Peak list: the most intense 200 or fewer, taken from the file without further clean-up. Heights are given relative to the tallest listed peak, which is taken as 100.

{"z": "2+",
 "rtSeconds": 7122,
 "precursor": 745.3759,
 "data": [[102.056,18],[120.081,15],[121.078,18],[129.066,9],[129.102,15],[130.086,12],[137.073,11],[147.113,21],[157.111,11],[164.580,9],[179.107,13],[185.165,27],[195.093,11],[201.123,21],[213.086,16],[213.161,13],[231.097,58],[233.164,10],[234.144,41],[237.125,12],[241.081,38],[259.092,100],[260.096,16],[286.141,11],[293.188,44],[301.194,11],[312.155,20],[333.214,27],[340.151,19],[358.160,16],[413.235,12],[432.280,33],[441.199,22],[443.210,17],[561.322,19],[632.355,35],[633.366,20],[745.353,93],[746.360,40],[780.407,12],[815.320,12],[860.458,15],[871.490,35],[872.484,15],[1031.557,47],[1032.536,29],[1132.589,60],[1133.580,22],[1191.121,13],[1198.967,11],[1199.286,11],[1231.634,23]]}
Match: EEVTGNDIAEVVSK, 99%
Chemical formula: C62H104N16O26
Precursor error: +4.3 ppm
Explained intensity: 53%
Bonds covered: 10 of 13
Stretches of unproven order: G5-N6, D7-I8
What each peak is:
147.113 y1
234.144 y2
333.214 y3
432.280 y4
561.322 y5
632.355 y6
860.458 y8
1031.557 y10
1132.589 y11
1231.634 y12
259.092 b2
358.160 b3
129.102 y1-18
130.086 y1-17
241.081 b2-18
340.151 b3-18
441.199 b4-18
102.056 a1
231.097 a2
201.123 int VT
413.235 int IAEV
260.096 b2 iso1

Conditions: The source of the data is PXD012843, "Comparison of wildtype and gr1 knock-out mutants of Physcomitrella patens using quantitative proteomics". Material from Physcomitrium patens was analysed. Sample details: material: protonema; treatment: high light; time: 1 h; mixed genotypes: wild type background (plastid roGFP2 sensor line) and gr1 knockout. Enzymatic digestion was performed using trypsin. MS instrument: Q Exactive | fragmentation: HCD.